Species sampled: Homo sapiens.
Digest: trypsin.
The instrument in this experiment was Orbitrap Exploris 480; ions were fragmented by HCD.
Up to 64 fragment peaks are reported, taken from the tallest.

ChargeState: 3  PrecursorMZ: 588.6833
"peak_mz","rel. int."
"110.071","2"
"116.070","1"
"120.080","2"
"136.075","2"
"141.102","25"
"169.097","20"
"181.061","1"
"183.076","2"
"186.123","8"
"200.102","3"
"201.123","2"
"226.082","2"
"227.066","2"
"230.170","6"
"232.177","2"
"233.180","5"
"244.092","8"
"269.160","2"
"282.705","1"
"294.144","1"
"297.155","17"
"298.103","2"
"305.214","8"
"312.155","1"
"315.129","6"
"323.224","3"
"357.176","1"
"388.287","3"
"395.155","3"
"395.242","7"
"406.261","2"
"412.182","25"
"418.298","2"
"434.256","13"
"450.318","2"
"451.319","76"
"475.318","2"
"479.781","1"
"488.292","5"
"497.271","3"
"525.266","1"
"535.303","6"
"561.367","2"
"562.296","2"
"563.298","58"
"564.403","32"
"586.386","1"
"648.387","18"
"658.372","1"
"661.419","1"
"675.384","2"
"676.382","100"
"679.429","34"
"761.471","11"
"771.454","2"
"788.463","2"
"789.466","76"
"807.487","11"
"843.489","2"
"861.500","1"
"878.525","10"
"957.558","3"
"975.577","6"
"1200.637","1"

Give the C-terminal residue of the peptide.
Lysine, written K.

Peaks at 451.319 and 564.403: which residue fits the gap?
The separation is 113.084, consistent with leucine or isoleucine (L/I) at residue mass 113.084.

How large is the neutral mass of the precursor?
The expression (m/z − 1.00728) × 3 evaluates to 1763.028 Da.

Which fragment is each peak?
451.319 is y1 +K[TMTpro]; 564.403 is y2 +I; 282.705 is y2²⁺; 679.429 is y3 +D; 807.487 is y4 +Q; 878.525 is y5 +A; 975.577 is y6 +P; 488.292 is y6²⁺; 434.256 is b1 +[TMTpro]-E; 563.298 is b2 +E; 676.382 is b3 +L; 789.466 is b4 +L; 957.558 is b6 +PA; 1200.637 is b8 +QD; 661.419 is y3-H2O; 395.242 is y4-H2O²⁺; 861.500 is y5-NH3; 479.781 is y6-NH3²⁺; 658.372 is b3-H2O; 771.454 is b4-H2O; 406.261 is a1; 535.303 is a2; 648.387 is a3; 761.471 is a4; 141.102 is int. PA-CO; 169.097 is int. PA; 200.102 is int. AQ; 244.092 is int. QD; 297.155 is int. PAQ; 315.129 is int. AQD; 357.176 is int. QDI; 412.182 is int. PAQD; 525.266 is int. PAQDI; 305.214 is whole tag

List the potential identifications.
[TMTpro]-EELLPAQDIK[TMTpro] (prob. 99%)

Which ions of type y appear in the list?
y1, y2, y3, y4, y5 and y6.

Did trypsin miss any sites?
Count: 0.